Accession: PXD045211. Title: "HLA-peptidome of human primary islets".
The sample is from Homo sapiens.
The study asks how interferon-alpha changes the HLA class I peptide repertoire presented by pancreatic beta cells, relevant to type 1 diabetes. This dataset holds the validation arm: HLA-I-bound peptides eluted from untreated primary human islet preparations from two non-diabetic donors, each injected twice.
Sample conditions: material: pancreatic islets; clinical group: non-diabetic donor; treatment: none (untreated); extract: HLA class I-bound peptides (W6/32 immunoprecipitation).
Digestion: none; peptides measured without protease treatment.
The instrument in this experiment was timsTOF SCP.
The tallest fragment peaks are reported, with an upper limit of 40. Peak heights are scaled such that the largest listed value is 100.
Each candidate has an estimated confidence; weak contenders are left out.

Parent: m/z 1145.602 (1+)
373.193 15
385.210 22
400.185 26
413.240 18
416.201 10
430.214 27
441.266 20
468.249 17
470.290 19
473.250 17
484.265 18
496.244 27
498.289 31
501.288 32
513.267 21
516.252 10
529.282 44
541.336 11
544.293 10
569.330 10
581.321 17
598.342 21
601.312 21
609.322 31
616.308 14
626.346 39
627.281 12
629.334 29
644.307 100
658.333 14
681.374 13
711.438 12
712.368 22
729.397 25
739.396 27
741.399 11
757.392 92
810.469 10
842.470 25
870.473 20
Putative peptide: MLQGVDLLADA
Est. probability: 0.99
PTMs: none | Chemical formula: C49H84N12O17S | Matched intensity: 49% | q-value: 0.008 | Precursor neutral mass: 1144.595 Da | Order taken from the database: M1-Q3, A9-A11
Interpreted peaks:
373.193 15 b3
385.210 22 internal GVDL
400.185 26 internal QGVD
413.240 18 internal DLLA
416.201 10 none
430.214 27 b4
441.266 20 internal VDLL
468.249 17 none
470.290 19 none
473.250 17 none
484.265 18 none
496.244 27 none
498.289 31 none
501.288 32 a5
513.267 21 none
516.252 10 none
529.282 44 b5
541.336 11 none
544.293 10 none
569.330 10 none
581.321 17 none
598.342 21 none
601.312 21 none
609.322 31 none
616.308 14 a6
626.346 39 none
627.281 12 b6-NH3
629.334 29 none
644.307 100 b6
658.333 14 none
681.374 13 none
711.438 12 none
712.368 22 none
729.397 25 a7
739.396 27 none
741.399 11 none
757.392 92 b7
810.469 10 none
842.470 25 none
870.473 20 b8